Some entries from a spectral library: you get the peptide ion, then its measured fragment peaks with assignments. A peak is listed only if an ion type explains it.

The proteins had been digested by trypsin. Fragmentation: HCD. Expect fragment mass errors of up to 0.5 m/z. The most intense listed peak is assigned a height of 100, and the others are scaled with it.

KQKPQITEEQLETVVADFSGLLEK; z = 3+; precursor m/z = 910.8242
239.14: 14 <b2-18>
240.13: 27 <b2-17>
258.17: 33 <y2-18>
389.17: 25 <y3>
542.01: 26 <b9(2+)>
559.26: 27 <y5>
605.83: 29 <b10(2+)>
646.40: 16 <y6>
662.34: 18 <b11(2+)>
723.37: 17 <b6>
768.36: 29 <b13-18(2+)>
777.42: 17 <b13(2+)>
793.52: 20 <y7>
794.34: 13 <y7+i>
876.46: 12 <b15(2+)>
908.49: 34 <y8>
979.58: 86 <y9>
1078.56: 100 <y10>
1079.49: 41 <y10+i>
1082.58: 23 <b9>
1177.52: 14 <y11>
1210.63: 21 <b10>
1278.69: 28 <y12>
1279.82: 19 <y12+i>
1323.76: 20 <b11>
1407.70: 18 <y13>
1408.63: 19 <y13+i>
1520.85: 13 <y14>
P(correct): 0.99

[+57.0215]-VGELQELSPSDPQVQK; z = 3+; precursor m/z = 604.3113
147.15: 31 <y1>
157.11: 30 <b1>
213.99: 24 <b2>
257.21: 63 <y2-18>
315.27: 16 <a3>
325.21: 30 <b3-18>
343.15: 100 <b3>
456.11: 54 <b4>
599.44: 97 <y5>
600.37: 20 <y5+i>
713.32: 66 <b6>
714.40: 35 <y6>
801.31: 23 <y7>
898.47: 45 <y8>
P(correct): 0.85

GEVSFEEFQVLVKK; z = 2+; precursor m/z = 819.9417
147.08: 17 <y1>
159.10: 38 <a2>
187.09: 100 <b2>
275.17: 28 <y2>
286.12: 20 <b3>
373.14: 12 <b4>
374.28: 22 <y3>
487.33: 37 <y4>
488.26: 12 <y4+i>
586.44: 23 <y5>
677.38: 12 <y11(2+)>
714.60: 17 <y6>
861.50: 35 <y7>
990.66: 41 <y8>
991.64: 16 <y8+i>
1119.65: 56 <y9>
1120.62: 21 <y9+i>
1266.70: 33 <y10>
1267.69: 8 <y10+i>
1353.74: 38 <y11>
1354.83: 20 <y11+i>
P(correct): 0.99